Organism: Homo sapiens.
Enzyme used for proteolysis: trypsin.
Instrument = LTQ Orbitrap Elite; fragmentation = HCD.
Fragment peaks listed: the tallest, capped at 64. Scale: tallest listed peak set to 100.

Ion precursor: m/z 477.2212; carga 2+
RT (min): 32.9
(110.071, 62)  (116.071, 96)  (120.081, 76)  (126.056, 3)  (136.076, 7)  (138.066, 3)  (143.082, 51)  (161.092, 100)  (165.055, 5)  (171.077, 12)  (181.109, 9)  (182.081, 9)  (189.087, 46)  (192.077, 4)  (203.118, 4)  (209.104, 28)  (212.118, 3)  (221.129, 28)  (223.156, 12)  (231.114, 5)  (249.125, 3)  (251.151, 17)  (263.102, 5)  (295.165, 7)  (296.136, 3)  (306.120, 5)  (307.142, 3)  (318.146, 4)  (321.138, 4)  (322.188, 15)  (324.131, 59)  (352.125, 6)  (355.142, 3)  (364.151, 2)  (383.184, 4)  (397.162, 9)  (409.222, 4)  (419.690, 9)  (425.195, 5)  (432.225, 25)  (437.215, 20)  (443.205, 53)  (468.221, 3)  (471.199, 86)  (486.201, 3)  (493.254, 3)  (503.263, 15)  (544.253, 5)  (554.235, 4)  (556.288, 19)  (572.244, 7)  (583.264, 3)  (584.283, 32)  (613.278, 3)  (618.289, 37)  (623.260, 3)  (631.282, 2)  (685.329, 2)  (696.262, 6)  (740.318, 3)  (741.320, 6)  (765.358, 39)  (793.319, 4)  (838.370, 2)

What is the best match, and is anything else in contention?
* STFDAHIY, probability 0.99

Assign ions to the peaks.
110.071 imm H, 120.081 imm F, 136.076 imm Y, 161.092 a2, 171.077 b2-H2O, 181.109 int. AH-CO, 182.081 y1, 189.087 b2, 209.104 int. AH, 221.129 int. TF-CO, 223.156 int. HI-CO, 231.114 int. TF-H2O, 249.125 int. TF, 251.151 int. HI, 263.102 int. FD, 295.165 y2, 318.146 b3-H2O, 321.138 b6-H2O^2, 322.188 int. AHI, 324.131 int. DAH, 364.151 int. TFD, 383.184 y6^2, 432.225 y3, 437.215 int. DAHI, 468.221 prec-H2O^2, 471.199 int. FDAH, 503.263 y4, 618.289 y5, 765.358 y6

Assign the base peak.
m/z 161.092 = a2; the first 2 residues (ST), charge 1+, minus CO.